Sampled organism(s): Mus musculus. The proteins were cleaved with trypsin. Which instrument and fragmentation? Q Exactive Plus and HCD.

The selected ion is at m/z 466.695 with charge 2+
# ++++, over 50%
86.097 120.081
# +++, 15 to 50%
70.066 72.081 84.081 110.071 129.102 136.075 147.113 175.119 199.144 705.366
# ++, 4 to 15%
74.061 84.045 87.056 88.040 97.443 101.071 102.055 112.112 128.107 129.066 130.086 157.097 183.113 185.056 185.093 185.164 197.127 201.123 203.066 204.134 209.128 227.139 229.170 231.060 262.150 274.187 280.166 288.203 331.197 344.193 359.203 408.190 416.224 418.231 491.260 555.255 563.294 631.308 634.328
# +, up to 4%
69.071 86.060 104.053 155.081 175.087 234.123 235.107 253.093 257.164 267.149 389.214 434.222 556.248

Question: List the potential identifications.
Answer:
* DDFFGM[Oxidation]GK, 99%

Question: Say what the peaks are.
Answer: 84.081 [imm(K-NH3)], 88.040 [a1], 104.053 [imm(M)], 120.081 [imm(F)], 129.102 [y1-H2O], 130.086 [y1-NH3], 147.113 [y1], 203.066 [a2], 204.134 [y2], 231.060 [b2], 344.193 [y4-CH4SO], 408.190 [y4], 491.260 [y5-CH4SO], 555.255 [y5]

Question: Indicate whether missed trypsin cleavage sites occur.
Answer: Zero.